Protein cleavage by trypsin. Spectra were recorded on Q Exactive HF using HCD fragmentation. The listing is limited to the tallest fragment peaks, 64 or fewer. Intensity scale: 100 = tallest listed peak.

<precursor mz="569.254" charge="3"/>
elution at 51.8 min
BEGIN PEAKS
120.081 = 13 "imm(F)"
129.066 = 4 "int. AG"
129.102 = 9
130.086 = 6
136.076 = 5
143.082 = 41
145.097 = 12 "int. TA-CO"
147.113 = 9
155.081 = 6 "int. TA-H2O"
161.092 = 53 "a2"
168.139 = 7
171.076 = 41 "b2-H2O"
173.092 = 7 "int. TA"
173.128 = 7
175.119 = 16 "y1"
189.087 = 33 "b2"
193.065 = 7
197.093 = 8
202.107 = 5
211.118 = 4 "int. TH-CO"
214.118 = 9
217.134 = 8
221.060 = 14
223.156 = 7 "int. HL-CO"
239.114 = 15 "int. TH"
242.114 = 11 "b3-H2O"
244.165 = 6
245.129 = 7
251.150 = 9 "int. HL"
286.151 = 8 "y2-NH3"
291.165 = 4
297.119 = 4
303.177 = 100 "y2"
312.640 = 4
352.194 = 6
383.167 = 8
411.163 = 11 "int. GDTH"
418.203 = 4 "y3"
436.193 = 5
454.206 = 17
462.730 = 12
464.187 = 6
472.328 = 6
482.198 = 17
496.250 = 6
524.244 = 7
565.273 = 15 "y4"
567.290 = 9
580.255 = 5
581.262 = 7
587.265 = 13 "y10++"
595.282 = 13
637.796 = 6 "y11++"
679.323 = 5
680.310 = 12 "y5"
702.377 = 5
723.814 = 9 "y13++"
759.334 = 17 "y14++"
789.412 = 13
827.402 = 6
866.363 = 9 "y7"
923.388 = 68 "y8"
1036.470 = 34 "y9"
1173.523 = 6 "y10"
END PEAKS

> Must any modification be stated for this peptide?
None.

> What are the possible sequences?
STAGDTHLGGEDFDQR 99%